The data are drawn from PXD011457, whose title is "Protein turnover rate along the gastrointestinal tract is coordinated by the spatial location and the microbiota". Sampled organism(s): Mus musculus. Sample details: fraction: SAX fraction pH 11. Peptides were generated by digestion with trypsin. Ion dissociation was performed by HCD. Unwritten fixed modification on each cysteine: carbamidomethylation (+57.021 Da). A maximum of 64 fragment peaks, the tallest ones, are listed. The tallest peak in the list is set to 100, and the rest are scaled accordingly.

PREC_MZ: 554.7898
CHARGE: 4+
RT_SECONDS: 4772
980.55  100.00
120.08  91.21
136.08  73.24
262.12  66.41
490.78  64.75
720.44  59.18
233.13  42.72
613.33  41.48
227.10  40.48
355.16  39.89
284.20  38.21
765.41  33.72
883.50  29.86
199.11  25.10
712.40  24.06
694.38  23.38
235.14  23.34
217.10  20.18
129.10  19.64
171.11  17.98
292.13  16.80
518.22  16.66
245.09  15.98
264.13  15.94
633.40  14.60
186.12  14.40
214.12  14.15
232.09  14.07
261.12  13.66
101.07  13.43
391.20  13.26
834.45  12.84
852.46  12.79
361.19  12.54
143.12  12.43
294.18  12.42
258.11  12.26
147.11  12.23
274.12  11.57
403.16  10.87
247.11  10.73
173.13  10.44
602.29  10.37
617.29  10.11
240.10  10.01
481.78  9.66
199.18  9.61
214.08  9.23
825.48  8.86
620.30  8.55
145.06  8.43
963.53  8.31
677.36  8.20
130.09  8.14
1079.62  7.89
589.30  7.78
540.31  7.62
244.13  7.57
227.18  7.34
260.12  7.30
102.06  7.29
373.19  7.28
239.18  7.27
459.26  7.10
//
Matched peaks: y1 at 147.11, y5 at 633.40, y6 at 720.44, y7 at 883.50, y8 at 980.55, y8++ at 490.78, y9 at 1079.62, y9++ at 540.31, b2 at 262.12, b3 at 361.19, b6 at 620.30, y1-H2O at 129.10, y1-NH3 at 130.09, y8-NH3 at 963.53, y8-H2O++ at 481.78, y10-NH3++ at 613.33, y11-NH3++ at 677.36, b2-NH3 at 245.09, b6-H2O at 602.29, int(TP-CO) at 171.11, int(NV-CO) at 186.12, int(TP) at 199.11, int(NV) at 214.12, int(PE) at 227.10, int(PY-CO) at 233.13, int(EQ-H2O) at 240.10, int(EQ) at 258.11, int(SAT) at 260.12, int(PY) at 261.12, int(QY-CO) at 264.13, int(QY) at 292.13, int(PEQ) at 355.16, int(QYV) at 391.20, int(PEQY) at 518.22, int(PEQYV) at 617.29, Imm-Q at 101.07, Imm-E at 102.06, Imm-F at 120.08, Imm-Y at 136.08
Suggested sequence: FNVSATPEQYVPYSTTRKK
Confidence in the match: almost certain
Modified residues: none; Calculated monoisotopic mass: 2215.1273 Da; Mass error: +1.2 ppm; Share of listed intensity explained: 74%; Backbone bonds with an ion: 9 of 18; From protein: NADH dehydrogenase [ubiquinone] 1 alpha subcomplex subunit 12 (Ndufa12, Q7TMF3); Residues whose order the peaks leave open: F1-N2, S4-T6, P7-Y10, T15-K18